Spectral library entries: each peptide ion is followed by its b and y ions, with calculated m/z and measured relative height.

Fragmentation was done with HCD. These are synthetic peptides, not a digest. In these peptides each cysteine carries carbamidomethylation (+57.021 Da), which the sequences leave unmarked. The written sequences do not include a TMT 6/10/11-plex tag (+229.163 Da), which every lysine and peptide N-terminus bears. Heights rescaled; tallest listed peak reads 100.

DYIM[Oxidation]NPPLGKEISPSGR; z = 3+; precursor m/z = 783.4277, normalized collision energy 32
mz 175.119 intensity 50 = y1
mz 232.140 intensity 6 = y2
mz 345.197 intensity 92 = b1
mz 416.225 intensity 26 = y4
mz 503.257 intensity 25 = y5
mz 508.260 intensity 85 = b2
mz 551.825 intensity 7 = y8++
mz 580.335 intensity 15 = y9++
mz 616.341 intensity 26 = y6
mz 621.345 intensity 73 = b3
mz 636.877 intensity 6 = y10++
mz 685.404 intensity 29 = y11++
mz 733.930 intensity 100 = y12++
mz 745.384 intensity 15 = y7
mz 768.380 intensity 17 = b4
mz 790.952 intensity 11 = y13++
mz 882.423 intensity 17 = b5
mz 1002.543 intensity 5 = y16++
mz 1076.528 intensity 7 = b7
mz 1087.582 intensity 8 = b16++
mz 1102.642 intensity 4 = y8
mz 1159.663 intensity 20 = y9
mz 1272.747 intensity 8 = y10
mz 1369.800 intensity 30 = y11
mz 1466.853 intensity 26 = y12
mz 1580.896 intensity 6 = y13

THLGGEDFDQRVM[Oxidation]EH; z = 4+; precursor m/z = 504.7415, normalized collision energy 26
mz 156.077 intensity 62 = y1
mz 234.642 intensity 15 = b2++
mz 285.119 intensity 3 = y2
mz 291.184 intensity 16 = b3++
mz 319.695 intensity 13 = b4++
mz 331.218 intensity 3 = b1
mz 348.206 intensity 5 = b5++
mz 408.195 intensity 100 = y6++
mz 412.727 intensity 12 = b6++
mz 432.155 intensity 3 = y3
mz 465.709 intensity 2 = y7++
mz 468.277 intensity 91 = b2
mz 470.240 intensity 36 = b7++
mz 495.914 intensity 8 = b11+++
mz 516.896 intensity 13 = y13+++
mz 531.223 intensity 2 = y4
mz 539.243 intensity 13 = y8++
mz 543.775 intensity 8 = b8++
mz 577.949 intensity 8 = b13+++
mz 581.361 intensity 6 = b3
mz 596.756 intensity 8 = y9++
mz 601.288 intensity 98 = b9++
mz 620.963 intensity 15 = b14+++
mz 661.278 intensity 2 = y10++
mz 689.788 intensity 8 = y11++
mz 718.299 intensity 47 = y12++
mz 774.841 intensity 4 = y13++

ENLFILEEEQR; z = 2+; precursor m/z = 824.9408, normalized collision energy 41
mz 175.119 intensity 60 = y1
mz 303.178 intensity 70 = y2
mz 359.213 intensity 47 = b1
mz 432.220 intensity 22 = y3
mz 473.256 intensity 68 = b2
mz 561.263 intensity 30 = y4
mz 586.340 intensity 78 = b3
mz 690.305 intensity 5 = y5
mz 733.408 intensity 100 = b4
mz 803.389 intensity 14 = y6
mz 846.492 intensity 53 = b5
mz 916.473 intensity 13 = y7
mz 959.576 intensity 14 = b6
mz 1063.542 intensity 17 = y8
mz 1088.619 intensity 10 = b7
mz 1176.626 intensity 7 = y9
mz 1217.661 intensity 2 = b8
mz 1290.669 intensity 13 = y10

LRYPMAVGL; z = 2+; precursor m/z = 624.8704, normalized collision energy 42
mz 132.102 intensity 49 = y1
mz 189.123 intensity 68 = y2
mz 288.192 intensity 16 = y3
mz 343.254 intensity 19 = b1
mz 359.229 intensity 5 = y4
mz 380.239 intensity 39 = b4++
mz 445.760 intensity 100 = b5++
mz 481.278 intensity 91 = b6++
mz 490.269 intensity 4 = y5
mz 499.355 intensity 30 = b2
mz 530.812 intensity 19 = b7++
mz 559.323 intensity 12 = b8++
mz 587.322 intensity 11 = y6
mz 662.419 intensity 5 = b3
mz 750.385 intensity 4 = y7
mz 759.471 intensity 4 = b4
mz 890.512 intensity 37 = b5
mz 906.487 intensity 7 = y8
mz 961.549 intensity 49 = b6
mz 1060.617 intensity 2 = b7
mz 1117.639 intensity 4 = b8

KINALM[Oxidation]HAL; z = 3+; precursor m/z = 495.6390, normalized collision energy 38
mz 132.102 intensity 6 = y1
mz 203.139 intensity 7 = y2
mz 294.218 intensity 2 = b1++
mz 340.198 intensity 6 = y3
mz 350.760 intensity 2 = b2++
mz 407.781 intensity 16 = b3++
mz 443.300 intensity 62 = b4++
mz 499.842 intensity 100 = b5++
mz 573.359 intensity 54 = b6++
mz 641.889 intensity 1 = b7++
mz 885.592 intensity 1 = b4
mz 998.676 intensity 2 = b5

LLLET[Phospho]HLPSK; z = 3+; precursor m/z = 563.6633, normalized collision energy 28
mz 280.684 intensity 6 = y3++
mz 337.226 intensity 2 = y4++
mz 343.254 intensity 2 = b1
mz 376.276 intensity 5 = y1
mz 405.755 intensity 1 = y5++
mz 456.338 intensity 1 = b2
mz 463.308 intensity 4 = y2
mz 508.773 intensity 24 = b6++
mz 560.361 intensity 100 = y3
mz 565.315 intensity 13 = b7++
mz 569.422 intensity 2 = b3
mz 673.445 intensity 5 = y4
mz 698.465 intensity 5 = b4

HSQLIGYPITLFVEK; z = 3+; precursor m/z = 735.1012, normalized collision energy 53
mz 184.118 intensity 4 = b1++
mz 227.634 intensity 3 = b2++
mz 291.664 intensity 49 = b3++
mz 348.206 intensity 21 = b4++
mz 367.229 intensity 50 = b1
mz 376.276 intensity 38 = y1
mz 404.748 intensity 2 = b5++
mz 433.258 intensity 4 = b6++
mz 454.261 intensity 45 = b2
mz 505.318 intensity 35 = y2
mz 582.320 intensity 100 = b3
mz 604.387 intensity 16 = y3
mz 695.404 intensity 53 = b4
mz 751.455 intensity 10 = y4
mz 808.488 intensity 13 = b5
mz 864.539 intensity 3 = y5
mz 865.509 intensity 25 = b6
mz 1028.573 intensity 2 = b7

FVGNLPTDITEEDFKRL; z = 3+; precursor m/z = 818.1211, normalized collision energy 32
mz 288.203 intensity 3 = y2
mz 323.234 intensity 3 = y3++
mz 377.239 intensity 41 = b1
mz 396.768 intensity 85 = y4++
mz 454.282 intensity 20 = y5++
mz 476.307 intensity 31 = b2
mz 518.803 intensity 23 = y6++
mz 533.328 intensity 9 = b3
mz 583.324 intensity 5 = y7++
mz 633.848 intensity 13 = y8++
mz 645.461 intensity 2 = y3
mz 647.371 intensity 36 = b4
mz 690.390 intensity 100 = y9++
mz 747.904 intensity 4 = y10++
mz 760.456 intensity 67 = b5
mz 792.529 intensity 10 = y4
mz 798.428 intensity 5 = y11++
mz 846.954 intensity 53 = y12++
mz 903.496 intensity 9 = y13++
mz 907.556 intensity 6 = y5
mz 958.556 intensity 4 = b7
mz 960.517 intensity 6 = y14++
mz 989.028 intensity 33 = y15++
mz 1036.599 intensity 4 = y6
mz 1038.562 intensity 27 = y16++
mz 1073.583 intensity 37 = b8
mz 1083.080 intensity 3 = b15++
mz 1165.641 intensity 3 = y7
mz 1186.667 intensity 4 = b9
mz 1266.689 intensity 10 = y8
mz 1379.773 intensity 3 = y9
mz 1416.757 intensity 4 = b11
mz 1545.800 intensity 2 = b12
mz 1660.827 intensity 6 = b13
mz 1692.901 intensity 6 = y12

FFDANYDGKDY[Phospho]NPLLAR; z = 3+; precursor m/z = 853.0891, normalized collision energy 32
mz 175.119 intensity 26 = y1
mz 246.156 intensity 15 = y2
mz 342.214 intensity 3 = y6++
mz 359.240 intensity 14 = y3
mz 377.239 intensity 15 = b1
mz 524.307 intensity 6 = b2
mz 569.377 intensity 10 = y5
mz 639.334 intensity 39 = b3
mz 683.420 intensity 2 = y6
mz 699.871 intensity 2 = y9++
mz 710.371 intensity 5 = b4
mz 728.382 intensity 100 = y10++
mz 758.895 intensity 8 = b9++
mz 785.895 intensity 5 = y11++
mz 816.409 intensity 26 = b10++
mz 824.414 intensity 11 = b5
mz 867.427 intensity 4 = y12++
mz 926.450 intensity 15 = y7
mz 937.924 intensity 3 = b11++
mz 959.967 intensity 28 = y14++
mz 987.477 intensity 5 = b6
mz 994.945 intensity 16 = b12++
mz 1017.480 intensity 3 = y15++
mz 1041.476 intensity 3 = y8
mz 1043.472 intensity 2 = b13++
mz 1091.014 intensity 7 = y16++
mz 1100.014 intensity 8 = b14++
mz 1102.504 intensity 40 = b7
mz 1156.556 intensity 7 = b15++
mz 1192.074 intensity 8 = b16++
mz 1455.756 intensity 2 = y10

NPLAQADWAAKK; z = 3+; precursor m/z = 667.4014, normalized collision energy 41
mz 344.213 intensity 100 = b1
mz 367.270 intensity 3 = y2++
mz 376.276 intensity 69 = y1
mz 402.789 intensity 10 = y3++
mz 438.308 intensity 11 = y4++
mz 441.266 intensity 14 = b2
mz 531.347 intensity 50 = y5++
mz 554.350 intensity 21 = b3
mz 588.861 intensity 5 = y6++
mz 624.379 intensity 5 = y7++
mz 625.387 intensity 20 = b4
mz 688.409 intensity 7 = y8++
mz 723.927 intensity 11 = y9++
mz 733.534 intensity 7 = y2
mz 753.446 intensity 9 = b5
mz 780.469 intensity 3 = y10++
mz 804.571 intensity 11 = y3
mz 812.964 intensity 1 = b11++
mz 824.483 intensity 3 = b6
mz 828.995 intensity 14 = y11++
mz 939.510 intensity 17 = b7
mz 1061.687 intensity 6 = y5
mz 1176.714 intensity 12 = y6
mz 1196.626 intensity 1 = b9
mz 1247.751 intensity 3 = y7
mz 1375.810 intensity 1 = y8

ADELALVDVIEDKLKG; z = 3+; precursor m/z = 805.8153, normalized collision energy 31
mz 301.207 intensity 10 = b1
mz 416.234 intensity 30 = b2
mz 433.297 intensity 17 = y2
mz 452.323 intensity 100 = y4++
mz 509.837 intensity 15 = y5++
mz 545.277 intensity 14 = b3
mz 546.381 intensity 9 = y3
mz 574.358 intensity 14 = y6++
mz 630.900 intensity 6 = y7++
mz 658.361 intensity 19 = b4
mz 680.434 intensity 54 = y8++
mz 729.398 intensity 22 = b5
mz 737.948 intensity 15 = y9++
mz 787.482 intensity 15 = y10++
mz 842.482 intensity 17 = b6
mz 844.024 intensity 10 = y11++
mz 879.542 intensity 15 = y12++
mz 935.532 intensity 7 = b13++
mz 941.551 intensity 7 = b7
mz 992.074 intensity 15 = b14++
mz 1000.606 intensity 20 = y14++
mz 1018.666 intensity 7 = y5
mz 1056.578 intensity 30 = b8
mz 1058.119 intensity 12 = y15++
mz 1147.709 intensity 13 = y6
mz 1155.646 intensity 7 = b9